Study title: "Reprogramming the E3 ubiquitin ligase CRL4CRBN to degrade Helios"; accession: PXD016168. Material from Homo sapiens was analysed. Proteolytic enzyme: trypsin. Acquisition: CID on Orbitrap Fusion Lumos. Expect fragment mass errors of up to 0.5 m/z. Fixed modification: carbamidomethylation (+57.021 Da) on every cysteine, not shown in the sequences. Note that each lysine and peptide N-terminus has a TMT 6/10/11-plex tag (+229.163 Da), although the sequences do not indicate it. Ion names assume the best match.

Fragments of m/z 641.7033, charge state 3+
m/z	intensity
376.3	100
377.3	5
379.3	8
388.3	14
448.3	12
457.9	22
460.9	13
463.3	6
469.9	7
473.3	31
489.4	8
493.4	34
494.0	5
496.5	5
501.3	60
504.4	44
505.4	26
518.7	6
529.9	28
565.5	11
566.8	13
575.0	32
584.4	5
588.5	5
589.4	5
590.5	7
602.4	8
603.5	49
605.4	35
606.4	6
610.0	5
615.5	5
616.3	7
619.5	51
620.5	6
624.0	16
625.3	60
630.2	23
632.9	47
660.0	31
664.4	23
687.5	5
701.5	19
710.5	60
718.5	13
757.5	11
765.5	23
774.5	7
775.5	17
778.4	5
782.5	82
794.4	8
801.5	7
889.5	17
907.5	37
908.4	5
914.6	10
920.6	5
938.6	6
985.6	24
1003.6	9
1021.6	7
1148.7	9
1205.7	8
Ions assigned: y1 +K = 376.3, y2 +Q = 504.4, y3 +T = 605.4, y4 +L = 718.5, y5 +G = 775.5, y5 2+ = 388.3, y6 +Y = 938.6, y6 2+ = 469.9, b4 = 687.5, b5 +N = 801.5, b6 +I = 914.6, b6 2+ = 457.9, b7 +A = 985.6, b7 2+ = 493.4, b8 +Y = 1148.7, b8 2+ = 575.0, b9 +G = 1205.7, b9 2+ = 603.5, b10 2+ +L = 660.0, b11 2+ +T = 710.5, b12 2+ +Q = 774.5, y3-NH3 = 588.5, y5-H2O = 757.5, y6-H2O = 920.6, y6-H2O 2+ = 460.9, y7-H2O 2+ = 496.5, y9-H2O 2+ = 610.0, b12-H2O 2+ = 765.5, y4-NH3 or b11-H2O 2+ = 701.5, y1 13C = 377.3, y3 13C = 606.4
ID: SLQENIAYGLTQK
Probability: 99%
Modified residues: only the fixed ones | Molecular formula: C80[13C]8H145N19[15N]2O26 | Mass error: +0.1 ppm | Explained intensity: 49% | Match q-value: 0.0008 | Source protein: Antigen peptide transporter 1 (TAP1, Q03518) | Precursor neutral mass: 1922.088 Da